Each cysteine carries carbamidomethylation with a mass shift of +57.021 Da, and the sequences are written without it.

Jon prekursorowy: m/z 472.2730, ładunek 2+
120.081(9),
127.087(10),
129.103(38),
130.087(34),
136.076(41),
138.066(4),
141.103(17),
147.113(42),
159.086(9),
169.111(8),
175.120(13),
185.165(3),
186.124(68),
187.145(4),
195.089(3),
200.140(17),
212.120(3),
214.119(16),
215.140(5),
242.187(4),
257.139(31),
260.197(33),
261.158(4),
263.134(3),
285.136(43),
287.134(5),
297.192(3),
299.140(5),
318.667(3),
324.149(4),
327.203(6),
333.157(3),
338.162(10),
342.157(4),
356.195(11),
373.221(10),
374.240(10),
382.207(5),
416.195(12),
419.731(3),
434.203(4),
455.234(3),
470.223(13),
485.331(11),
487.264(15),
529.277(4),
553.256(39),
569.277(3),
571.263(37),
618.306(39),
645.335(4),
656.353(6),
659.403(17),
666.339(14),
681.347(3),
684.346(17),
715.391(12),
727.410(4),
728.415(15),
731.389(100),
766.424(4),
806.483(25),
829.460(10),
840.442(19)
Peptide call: HFANTILK (99%)
Modifications: none | Calculated mass: 942.5287 Da | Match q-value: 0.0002 | Source protein: MetC, cystathionine beta-lyase (metC, Q57E07) | Protein positions: 108-115 | Taxon: Brucella abortus
Fragment matches:
- y1, 147.113
- y2, 260.197
- y6, 659.403
- y7, 806.483
- b2, 285.136
- b5, 571.263
- b6, 684.346
- y1-H2O, 129.103
- y1-NH3, 130.087
- y2-H2O, 242.187
- b3-H2O, 338.162
- b5-H2O, 553.256
- b6-H2O, 666.339
- a2, 257.139
- a6, 656.353
- internal ANT, 287.134
- internal FAN, 333.157
- internal FANT, 434.203
- imm. F, 120.081

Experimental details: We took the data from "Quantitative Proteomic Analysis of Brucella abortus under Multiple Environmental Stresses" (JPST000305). The sample originates from Brucella abortus. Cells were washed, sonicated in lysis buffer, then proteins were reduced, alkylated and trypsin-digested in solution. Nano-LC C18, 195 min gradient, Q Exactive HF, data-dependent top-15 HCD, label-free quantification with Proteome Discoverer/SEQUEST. Experimental condition: strain: 104-M; material: cells. Protease for the digest: trypsin.